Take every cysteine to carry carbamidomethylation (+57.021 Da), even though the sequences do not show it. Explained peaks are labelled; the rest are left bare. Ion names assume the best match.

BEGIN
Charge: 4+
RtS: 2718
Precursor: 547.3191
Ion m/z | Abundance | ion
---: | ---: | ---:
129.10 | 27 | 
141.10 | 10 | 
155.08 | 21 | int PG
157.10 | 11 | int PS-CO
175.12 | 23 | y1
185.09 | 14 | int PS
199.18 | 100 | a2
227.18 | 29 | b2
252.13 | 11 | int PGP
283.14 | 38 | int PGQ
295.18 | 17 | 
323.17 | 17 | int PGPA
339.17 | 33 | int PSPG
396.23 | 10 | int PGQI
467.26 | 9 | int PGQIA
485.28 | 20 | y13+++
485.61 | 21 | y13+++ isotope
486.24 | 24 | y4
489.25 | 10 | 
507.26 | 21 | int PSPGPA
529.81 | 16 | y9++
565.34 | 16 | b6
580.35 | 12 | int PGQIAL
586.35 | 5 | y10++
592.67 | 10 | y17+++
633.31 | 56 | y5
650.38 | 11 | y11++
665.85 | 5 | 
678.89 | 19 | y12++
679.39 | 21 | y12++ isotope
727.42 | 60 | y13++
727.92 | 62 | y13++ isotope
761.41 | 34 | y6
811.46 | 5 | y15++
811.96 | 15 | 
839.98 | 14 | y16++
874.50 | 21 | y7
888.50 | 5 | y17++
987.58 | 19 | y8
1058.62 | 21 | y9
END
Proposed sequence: LLPSPGPAPGQIALLKFSSHR (confident, 99%)
Modifications: none
Chemical formula: C101H164N28O26
Bond coverage: 15 of 20
From protein: Dead end protein homolog 1 (DND1, Q8IYX4)
Precursor neutral mass: 2185.247 Da
Residues whose order the peaks leave open: P3-S4, P7-A8, S18-H20

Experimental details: Material from Homo sapiens was analysed. Digestion: trypsin. MS/MS fragmentation: HCD.